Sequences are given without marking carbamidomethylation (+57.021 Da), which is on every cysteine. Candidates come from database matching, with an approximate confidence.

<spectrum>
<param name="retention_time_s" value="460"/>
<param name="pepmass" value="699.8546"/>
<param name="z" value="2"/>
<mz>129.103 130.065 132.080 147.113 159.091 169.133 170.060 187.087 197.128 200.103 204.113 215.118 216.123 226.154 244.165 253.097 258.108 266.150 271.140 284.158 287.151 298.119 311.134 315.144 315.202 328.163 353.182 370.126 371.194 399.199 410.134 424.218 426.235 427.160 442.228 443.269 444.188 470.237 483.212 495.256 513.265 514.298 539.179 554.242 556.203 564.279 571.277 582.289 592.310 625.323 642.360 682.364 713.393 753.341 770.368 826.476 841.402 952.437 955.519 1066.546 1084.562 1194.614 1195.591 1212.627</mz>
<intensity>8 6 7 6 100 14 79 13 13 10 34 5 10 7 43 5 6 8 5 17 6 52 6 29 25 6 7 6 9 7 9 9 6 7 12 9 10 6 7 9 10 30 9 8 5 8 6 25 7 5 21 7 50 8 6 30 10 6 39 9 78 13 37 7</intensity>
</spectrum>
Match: WQEELAQAQAPK (secure)
PTMs: none
Formula: C62H95N17O20
Cleavages seen: 10 of 11
Observed mass: 1397.695 Da
Residues whose order the peaks leave open: A8-Q9
Ions assigned: y1-H2O at 129.103 | y1 at 147.113 | Imm-W at 159.091 | int. AQ at 200.103 | y2-H2O at 226.154 | y2 at 244.165 | int. QE at 258.108 | int. AQA at 271.140 | a2 at 287.151 | b2-NH3 at 298.119 | b2 at 315.144 | y3 at 315.202 | int. QAQ at 328.163 | int. AQAQ at 399.199 | y4-NH3 at 426.235 | b3-NH3 at 427.160 | int. ELAQ at 442.228 | b3 at 444.188 | y5 at 514.298 | b4-NH3 at 556.203 | y6-NH3 at 625.323 | y6 at 642.360 | y7 at 713.393 | y8 at 826.476 | y9 at 955.519 | y10-H2O at 1066.546 | y10 at 1084.562 | y11-H2O at 1194.614 | y11-NH3 at 1195.591 | y11 at 1212.627

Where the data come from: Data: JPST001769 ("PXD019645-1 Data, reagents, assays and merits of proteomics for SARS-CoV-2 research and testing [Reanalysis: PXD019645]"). Cell line proteomes, likely fractionated for deep coverage and in part stable isotope labelled; LC-MS/MS on Orbitrap Fusion Lumos; reprocessed with MaxQuant. Digest: trypsin. Mass spectrometer: Orbitrap Fusion Lumos.